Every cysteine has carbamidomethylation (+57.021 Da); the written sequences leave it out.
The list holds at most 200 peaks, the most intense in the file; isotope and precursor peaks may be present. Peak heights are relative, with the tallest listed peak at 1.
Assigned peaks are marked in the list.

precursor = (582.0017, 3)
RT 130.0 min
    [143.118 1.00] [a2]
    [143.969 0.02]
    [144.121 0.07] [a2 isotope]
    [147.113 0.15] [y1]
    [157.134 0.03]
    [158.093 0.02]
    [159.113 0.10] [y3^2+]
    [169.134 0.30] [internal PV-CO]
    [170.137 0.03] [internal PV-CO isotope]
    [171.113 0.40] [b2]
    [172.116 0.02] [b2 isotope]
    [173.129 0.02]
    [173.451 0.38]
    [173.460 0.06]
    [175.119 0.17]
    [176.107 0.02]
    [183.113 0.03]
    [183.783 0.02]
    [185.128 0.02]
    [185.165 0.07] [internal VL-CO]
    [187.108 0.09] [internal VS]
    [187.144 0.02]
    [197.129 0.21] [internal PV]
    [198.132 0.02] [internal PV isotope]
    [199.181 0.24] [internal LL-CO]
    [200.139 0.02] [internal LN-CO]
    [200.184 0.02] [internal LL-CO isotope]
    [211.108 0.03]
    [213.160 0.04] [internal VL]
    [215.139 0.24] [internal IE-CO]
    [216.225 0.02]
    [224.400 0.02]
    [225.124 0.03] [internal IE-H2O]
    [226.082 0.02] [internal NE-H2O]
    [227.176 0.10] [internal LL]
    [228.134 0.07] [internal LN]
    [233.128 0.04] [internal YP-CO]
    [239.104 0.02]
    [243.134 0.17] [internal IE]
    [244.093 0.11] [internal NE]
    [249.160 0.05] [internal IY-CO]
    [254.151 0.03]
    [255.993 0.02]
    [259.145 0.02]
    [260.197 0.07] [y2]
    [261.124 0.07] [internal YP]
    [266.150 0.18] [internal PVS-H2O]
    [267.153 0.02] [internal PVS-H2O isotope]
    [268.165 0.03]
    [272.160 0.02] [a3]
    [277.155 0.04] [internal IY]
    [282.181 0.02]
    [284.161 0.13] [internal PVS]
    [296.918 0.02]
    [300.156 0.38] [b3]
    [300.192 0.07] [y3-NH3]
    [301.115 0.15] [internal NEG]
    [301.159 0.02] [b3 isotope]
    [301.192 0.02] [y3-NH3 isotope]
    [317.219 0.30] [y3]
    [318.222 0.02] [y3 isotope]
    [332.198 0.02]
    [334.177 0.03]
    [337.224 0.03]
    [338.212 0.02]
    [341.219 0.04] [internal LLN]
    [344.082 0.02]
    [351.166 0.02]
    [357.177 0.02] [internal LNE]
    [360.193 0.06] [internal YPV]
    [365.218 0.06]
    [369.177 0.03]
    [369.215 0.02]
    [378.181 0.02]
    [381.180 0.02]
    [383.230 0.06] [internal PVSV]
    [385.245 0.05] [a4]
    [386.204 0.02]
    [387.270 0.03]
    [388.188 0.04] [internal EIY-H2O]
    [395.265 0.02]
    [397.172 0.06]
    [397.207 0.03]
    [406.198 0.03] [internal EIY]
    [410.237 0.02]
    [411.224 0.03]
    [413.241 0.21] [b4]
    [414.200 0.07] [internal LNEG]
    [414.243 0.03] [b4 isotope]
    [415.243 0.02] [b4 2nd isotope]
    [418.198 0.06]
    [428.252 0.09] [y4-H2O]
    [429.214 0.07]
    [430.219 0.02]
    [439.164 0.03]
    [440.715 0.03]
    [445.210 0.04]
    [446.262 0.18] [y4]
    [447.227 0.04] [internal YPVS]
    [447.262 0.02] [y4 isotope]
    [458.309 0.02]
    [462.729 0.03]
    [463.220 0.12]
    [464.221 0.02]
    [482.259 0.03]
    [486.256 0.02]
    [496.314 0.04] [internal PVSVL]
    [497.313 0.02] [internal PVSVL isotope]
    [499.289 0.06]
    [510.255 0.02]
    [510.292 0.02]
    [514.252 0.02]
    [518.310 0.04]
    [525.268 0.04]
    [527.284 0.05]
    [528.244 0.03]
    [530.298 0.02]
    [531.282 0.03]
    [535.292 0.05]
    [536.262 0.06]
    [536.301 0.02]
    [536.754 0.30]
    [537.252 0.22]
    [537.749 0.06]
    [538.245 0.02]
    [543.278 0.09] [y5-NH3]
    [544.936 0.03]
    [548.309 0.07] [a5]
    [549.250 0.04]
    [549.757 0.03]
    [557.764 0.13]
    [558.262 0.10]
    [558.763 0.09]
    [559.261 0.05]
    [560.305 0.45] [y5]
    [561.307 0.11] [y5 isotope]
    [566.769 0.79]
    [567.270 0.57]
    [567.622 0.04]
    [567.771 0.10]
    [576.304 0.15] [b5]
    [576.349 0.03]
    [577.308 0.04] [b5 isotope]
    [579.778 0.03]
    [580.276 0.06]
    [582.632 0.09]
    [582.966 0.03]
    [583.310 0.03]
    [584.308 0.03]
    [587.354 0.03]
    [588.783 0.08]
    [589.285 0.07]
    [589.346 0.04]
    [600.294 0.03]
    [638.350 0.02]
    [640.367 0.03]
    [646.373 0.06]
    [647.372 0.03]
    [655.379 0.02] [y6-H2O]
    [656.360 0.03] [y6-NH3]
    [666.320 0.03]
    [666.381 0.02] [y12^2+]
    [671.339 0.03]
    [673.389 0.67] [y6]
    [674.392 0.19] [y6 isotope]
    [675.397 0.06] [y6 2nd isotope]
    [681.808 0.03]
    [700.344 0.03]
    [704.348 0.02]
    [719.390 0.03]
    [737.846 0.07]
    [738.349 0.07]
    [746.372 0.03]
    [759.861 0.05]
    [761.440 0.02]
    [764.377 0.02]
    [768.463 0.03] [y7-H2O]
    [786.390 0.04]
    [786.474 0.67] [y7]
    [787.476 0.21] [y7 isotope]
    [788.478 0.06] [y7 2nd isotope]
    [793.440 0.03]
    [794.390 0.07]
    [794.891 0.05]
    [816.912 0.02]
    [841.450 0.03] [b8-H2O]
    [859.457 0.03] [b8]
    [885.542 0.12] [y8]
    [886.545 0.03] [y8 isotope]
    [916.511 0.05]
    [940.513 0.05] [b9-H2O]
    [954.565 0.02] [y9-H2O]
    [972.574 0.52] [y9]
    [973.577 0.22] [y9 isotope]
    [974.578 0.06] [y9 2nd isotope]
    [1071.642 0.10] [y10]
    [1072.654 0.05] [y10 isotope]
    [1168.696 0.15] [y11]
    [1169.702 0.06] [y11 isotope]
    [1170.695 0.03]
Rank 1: GIEIYPVSVLLNEGLK
Confidence: very strong
Also possible: none found
Elemental formula: C81H134N18O24
Monoisotopic mass: 1742.9818 Da
Precursor mass error: +0.8 ppm
Cleavages seen: 14 of 15
Order taken from the database: G1-I2

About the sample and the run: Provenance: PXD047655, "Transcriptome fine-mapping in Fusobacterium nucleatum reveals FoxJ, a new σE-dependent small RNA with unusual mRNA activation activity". Organism: Fusobacterium nucleatum subsp. nucleatum ATCC 23726. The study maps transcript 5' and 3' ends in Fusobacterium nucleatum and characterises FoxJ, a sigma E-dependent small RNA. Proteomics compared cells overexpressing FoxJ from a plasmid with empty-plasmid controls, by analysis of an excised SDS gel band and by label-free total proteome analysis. Conditions of this sample: strain: ATCC 23726; material: cells; genome: NZ_CP028109.1. The digestion used trypsin. The instrument was Orbitrap Fusion, and the fragmentation method was HCD.